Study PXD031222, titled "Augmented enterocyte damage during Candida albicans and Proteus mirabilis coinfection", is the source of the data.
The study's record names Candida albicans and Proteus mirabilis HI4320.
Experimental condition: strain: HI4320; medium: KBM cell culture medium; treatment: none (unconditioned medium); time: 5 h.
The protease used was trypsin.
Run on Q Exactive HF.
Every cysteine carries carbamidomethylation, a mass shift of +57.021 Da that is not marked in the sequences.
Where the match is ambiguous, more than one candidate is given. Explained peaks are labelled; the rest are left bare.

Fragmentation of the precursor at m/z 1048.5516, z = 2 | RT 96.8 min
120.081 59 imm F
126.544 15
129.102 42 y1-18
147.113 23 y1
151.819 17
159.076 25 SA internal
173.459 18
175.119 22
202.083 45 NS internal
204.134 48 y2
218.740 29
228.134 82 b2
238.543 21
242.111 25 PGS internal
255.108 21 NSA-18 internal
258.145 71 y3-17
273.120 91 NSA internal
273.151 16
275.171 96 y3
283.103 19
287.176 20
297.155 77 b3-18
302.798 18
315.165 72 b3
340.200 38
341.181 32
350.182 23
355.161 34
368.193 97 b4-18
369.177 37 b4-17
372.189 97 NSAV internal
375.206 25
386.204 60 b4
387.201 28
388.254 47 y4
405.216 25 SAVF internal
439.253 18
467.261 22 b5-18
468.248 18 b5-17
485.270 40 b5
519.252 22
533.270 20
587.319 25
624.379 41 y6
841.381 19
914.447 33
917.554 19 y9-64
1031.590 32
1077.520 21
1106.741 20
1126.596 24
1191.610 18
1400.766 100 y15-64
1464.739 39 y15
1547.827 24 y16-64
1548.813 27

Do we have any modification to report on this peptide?
Yes: oxidation on M15.

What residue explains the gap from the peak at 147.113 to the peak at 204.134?
Delta = 57.021; match: glycine (G) (residue mass 57.021).

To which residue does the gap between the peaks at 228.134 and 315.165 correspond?
Taking the difference yields 87.031, in agreement with serine (S), residue mass 87.032.

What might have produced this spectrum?
LNSAVFPGSQGGPLM(ox)HVIAGK (confidence 0.98)

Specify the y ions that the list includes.
y1, y2, y3, y4, y6 and y15.

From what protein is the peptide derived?
Serine hydroxymethyltransferase (glyA, B4EZV5, Proteus mirabilis), residues 252 to 272.